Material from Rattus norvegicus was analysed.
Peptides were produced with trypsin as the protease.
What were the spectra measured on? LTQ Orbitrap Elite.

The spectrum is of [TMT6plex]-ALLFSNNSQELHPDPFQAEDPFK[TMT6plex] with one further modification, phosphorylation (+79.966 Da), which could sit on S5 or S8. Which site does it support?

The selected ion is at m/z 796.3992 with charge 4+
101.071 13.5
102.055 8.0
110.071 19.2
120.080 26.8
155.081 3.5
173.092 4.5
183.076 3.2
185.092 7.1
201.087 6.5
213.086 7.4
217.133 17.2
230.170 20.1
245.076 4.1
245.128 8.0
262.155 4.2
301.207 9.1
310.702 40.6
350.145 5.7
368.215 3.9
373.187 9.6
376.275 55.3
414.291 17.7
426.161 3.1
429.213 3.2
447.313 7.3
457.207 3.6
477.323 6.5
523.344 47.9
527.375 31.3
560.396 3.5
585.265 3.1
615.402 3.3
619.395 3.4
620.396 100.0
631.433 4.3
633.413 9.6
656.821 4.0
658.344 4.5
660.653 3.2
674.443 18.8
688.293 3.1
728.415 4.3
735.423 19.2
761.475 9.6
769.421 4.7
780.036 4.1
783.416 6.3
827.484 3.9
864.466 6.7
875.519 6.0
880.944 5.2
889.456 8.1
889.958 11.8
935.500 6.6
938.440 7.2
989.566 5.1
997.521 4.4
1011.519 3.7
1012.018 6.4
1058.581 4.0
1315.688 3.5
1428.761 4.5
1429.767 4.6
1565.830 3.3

For b5+ at 761.475, b6+ at 875.519 and b7+ at 989.566, S8 gives a match and placement on S5 gives none. Result: site S8, [TMT6plex]-ALLFSNNS[Phospho]QELHPDPFQAEDPFK[TMT6plex].

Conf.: 99%
Annotation: y3+ (620.396), y1+ (376.275), y2+ (523.344), y3++ (310.702), b3+ (527.375), immonium F (120.080), intact tag (230.170), immonium H (110.071), y4+ (735.423), b4+ (674.443), b2+ (414.291), internal PF-CO (217.133), immonium Q (101.071), b14-H3PO4++ isotope (889.958), b5+ (761.475), internal PFQ (373.187), b1+ (301.207), b14-H3PO4++ (889.456), internal PF (245.128), immonium E (102.055), internal PD (213.086), b14++ (938.440), internal PD-CO (185.092), y5+ (864.466), y6+ (935.500), internal AE (201.087), b16-H3PO4++ isotope (1012.018), b12-H3PO4++ (783.416), b6+ (875.519), internal HPD (350.145), b7+ (989.566), b11-H3PO4+ isotope (1429.767), b11-H3PO4+ (1428.761), internal AE-CO (173.092), internal ED (245.076), b8-H3PO4+ (1058.581), y4++ (368.215), b16-H3PO4++ (1011.519), internal PDPF (457.207), b10-H3PO4+ (1315.688), b12-H3PO4+ (1565.830), internal AE-H2O (183.076), internal PDPFQ (585.265), internal PFQAED (688.293)